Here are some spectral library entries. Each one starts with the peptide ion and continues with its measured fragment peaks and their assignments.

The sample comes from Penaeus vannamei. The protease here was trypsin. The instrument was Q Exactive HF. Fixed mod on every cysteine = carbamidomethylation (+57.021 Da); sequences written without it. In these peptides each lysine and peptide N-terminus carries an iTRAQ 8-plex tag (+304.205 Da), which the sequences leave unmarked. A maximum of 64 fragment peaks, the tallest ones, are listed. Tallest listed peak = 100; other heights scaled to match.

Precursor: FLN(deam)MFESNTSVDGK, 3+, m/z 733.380
- mz:102.056 | I:20 | ann:immonium E
- mz:110.072 | I:30
- mz:129.103 | I:20
- mz:136.076 | I:46
- mz:139.087 | I:14
- mz:141.093 | I:29
- mz:143.099 | I:30
- mz:145.100 | I:47
- mz:145.110 | I:12
- mz:147.110 | I:25
- mz:155.081 | I:19
- mz:156.077 | I:15
- mz:157.097 | I:19
- mz:159.091 | I:15
- mz:163.111 | I:20
- mz:171.076 | I:16
- mz:175.120 | I:21
- mz:183.149 | I:44
- mz:187.107 | I:13
- mz:201.182 | I:67
- mz:202.083 | I:13
- mz:203.184 | I:27
- mz:211.145 | I:20
- mz:212.102 | I:13
- mz:216.098 | I:11
- mz:219.193 | I:75
- mz:221.194 | I:25
- mz:223.201 | I:11
- mz:253.079 | I:24
- mz:277.118 | I:23
- mz:285.119 | I:12
- mz:286.103 | I:12
- mz:305.210 | I:49 | ann:tag ion
- mz:323.219 | I:14
- mz:325.187 | I:66
- mz:382.212 | I:15
- mz:392.239 | I:25
- mz:404.278 | I:18
- mz:418.294 | I:11
- mz:434.254 | I:12
- mz:451.316 | I:64 | ann:y1
- mz:452.275 | I:55 | ann:b1
- mz:453.285 | I:11
- mz:493.286 | I:12
- mz:508.338 | I:80 | ann:y2
- mz:565.364 | I:43 | ann:b2
- mz:605.358 | I:12 | ann:y3-H2O
- mz:623.367 | I:100 | ann:y3
- mz:633.352 | I:15
- mz:653.319 | I:16
- mz:669.390 | I:13
- mz:680.391 | I:60 | ann:b3
- mz:722.439 | I:33 | ann:y4
- mz:768.347 | I:26
- mz:809.471 | I:29 | ann:y5
- mz:810.460 | I:11
- mz:811.434 | I:75 | ann:b4
- mz:813.430 | I:12
- mz:940.389 | I:16
- mz:958.500 | I:28 | ann:b5
- mz:1087.544 | I:37 | ann:b6
- mz:1123.443 | I:17
- mz:1141.472 | I:62
- mz:1174.569 | I:13 | ann:b7
Est. probability: 99%

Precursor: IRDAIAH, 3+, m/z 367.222
- mz:110.071 | I:100 | ann:immonium H
- mz:112.087 | I:4 | ann:immonium R-NH3
- mz:130.065 | I:5
- mz:132.081 | I:4
- mz:139.087 | I:5
- mz:141.093 | I:8
- mz:143.101 | I:4
- mz:145.100 | I:10
- mz:147.110 | I:6
- mz:153.108 | I:81
- mz:156.077 | I:64 | ann:y1
- mz:156.100 | I:10
- mz:157.097 | I:5
- mz:158.080 | I:8
- mz:158.108 | I:22
- mz:159.092 | I:31
- mz:159.104 | I:12
- mz:160.087 | I:17
- mz:160.115 | I:12
- mz:161.110 | I:5
- mz:163.098 | I:5
- mz:163.111 | I:10
- mz:166.062 | I:5
- mz:172.124 | I:12
- mz:174.131 | I:63
- mz:175.119 | I:11
- mz:186.139 | I:7
- mz:187.086 | I:5
- mz:188.152 | I:5
- mz:193.966 | I:5
- mz:201.182 | I:21
- mz:203.183 | I:6
- mz:211.976 | I:7
- mz:219.193 | I:10
- mz:227.114 | I:7 | ann:y2
- mz:233.165 | I:5
- mz:235.119 | I:22
- mz:245.004 | I:5
- mz:250.027 | I:7
- mz:268.039 | I:6
- mz:279.176 | I:7
- mz:282.163 | I:6
- mz:305.208 | I:8
- mz:308.658 | I:8
- mz:321.696 | I:12
- mz:323.219 | I:6
- mz:345.214 | I:30 | ann:b3^2
- mz:349.234 | I:12
- mz:363.177 | I:6
- mz:374.228 | I:14
- mz:380.733 | I:28 | ann:b4^2
- mz:386.217 | I:16
- mz:392.239 | I:15
- mz:404.277 | I:6
- mz:418.291 | I:4 | ann:b1
- mz:423.277 | I:25
- mz:436.783 | I:8
- mz:437.276 | I:19 | ann:b5^2
- mz:451.314 | I:9
- mz:458.796 | I:6
- mz:472.794 | I:12 | ann:b6^2
- mz:505.327 | I:8
- mz:523.260 | I:5
- mz:760.459 | I:6 | ann:b4
Est. probability: 95%

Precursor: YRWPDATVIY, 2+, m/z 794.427
- mz:110.072 | I:18
- mz:133.043 | I:31
- mz:136.076 | I:66 | ann:immonium Y
- mz:139.087 | I:10
- mz:141.093 | I:18
- mz:143.099 | I:8
- mz:145.099 | I:15
- mz:147.110 | I:18
- mz:149.117 | I:8
- mz:157.097 | I:8
- mz:159.091 | I:10 | ann:immonium W
- mz:159.104 | I:7
- mz:175.119 | I:44
- mz:182.081 | I:14 | ann:y1
- mz:185.165 | I:12
- mz:201.182 | I:23
- mz:203.183 | I:21
- mz:205.190 | I:12
- mz:219.193 | I:15
- mz:221.194 | I:17
- mz:223.199 | I:8
- mz:246.127 | I:18
- mz:253.079 | I:22
- mz:259.091 | I:8
- mz:283.144 | I:41
- mz:295.165 | I:20 | ann:y2
- mz:305.207 | I:17
- mz:311.139 | I:14
- mz:323.218 | I:8
- mz:362.271 | I:8
- mz:380.159 | I:12
- mz:389.147 | I:16
- mz:418.293 | I:22
- mz:451.314 | I:20
- mz:471.166 | I:12
- mz:511.769 | I:49 | ann:b5^2
- mz:547.288 | I:23 | ann:b6^2
- mz:575.801 | I:32
- mz:583.814 | I:26
- mz:588.806 | I:57 | ann:b7-H2O^2
- mz:595.284 | I:11
- mz:597.812 | I:100 | ann:b7^2
- mz:612.311 | I:53
- mz:624.365 | I:12 | ann:b2
- mz:625.333 | I:9
- mz:633.352 | I:15
- mz:638.340 | I:21 | ann:b8-H2O^2
- mz:647.345 | I:42 | ann:b8^2
- mz:759.381 | I:7
- mz:816.403 | I:18
- mz:853.490 | I:15
- mz:887.438 | I:26
- mz:1002.462 | I:23
- mz:1022.528 | I:15 | ann:b5
- mz:1093.550 | I:8
- mz:1115.550 | I:9
- mz:1150.588 | I:10
- mz:1166.612 | I:9
- mz:1176.601 | I:17 | ann:b7-H2O
- mz:1194.615 | I:20 | ann:b7
- mz:1265.686 | I:24 | ann:a8
- mz:1276.589 | I:9
- mz:1283.652 | I:8
- mz:1293.678 | I:15 | ann:b8
Est. probability: 98%